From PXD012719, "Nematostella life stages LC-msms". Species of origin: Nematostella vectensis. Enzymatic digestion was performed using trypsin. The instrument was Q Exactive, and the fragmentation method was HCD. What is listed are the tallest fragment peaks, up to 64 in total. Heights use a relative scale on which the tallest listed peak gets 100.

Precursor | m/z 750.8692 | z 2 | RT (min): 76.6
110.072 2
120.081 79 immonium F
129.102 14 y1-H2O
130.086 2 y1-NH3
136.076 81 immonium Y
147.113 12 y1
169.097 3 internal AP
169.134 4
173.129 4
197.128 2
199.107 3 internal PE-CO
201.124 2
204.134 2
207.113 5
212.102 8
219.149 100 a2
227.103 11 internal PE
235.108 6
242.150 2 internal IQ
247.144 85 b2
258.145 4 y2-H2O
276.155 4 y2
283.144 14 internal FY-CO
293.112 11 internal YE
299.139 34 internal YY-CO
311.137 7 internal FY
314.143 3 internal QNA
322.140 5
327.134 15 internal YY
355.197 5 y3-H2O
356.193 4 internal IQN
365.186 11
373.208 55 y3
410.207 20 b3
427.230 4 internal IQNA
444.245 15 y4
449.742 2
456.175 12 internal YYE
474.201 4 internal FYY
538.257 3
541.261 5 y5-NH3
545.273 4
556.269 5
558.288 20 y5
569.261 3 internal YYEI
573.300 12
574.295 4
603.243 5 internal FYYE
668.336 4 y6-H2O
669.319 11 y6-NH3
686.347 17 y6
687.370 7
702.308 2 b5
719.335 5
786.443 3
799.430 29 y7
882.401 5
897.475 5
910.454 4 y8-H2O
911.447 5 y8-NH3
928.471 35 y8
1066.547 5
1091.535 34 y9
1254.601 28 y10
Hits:
1. VFYYEIQNAPEK (confidence 99%)
Mods: none | Theoretical neutral mass: 1499.7296 Da | Error: -3.9 ppm | Share of listed intensity explained: 88% | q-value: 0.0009 | From protein: 14-3-3 domain-containing protein (NEMVEDRAFT_v1g104509, A7S4S2) | Protein positions: 179-190 | Observed mass: 1499.724 Da | Specificity: one end was not made by the enzyme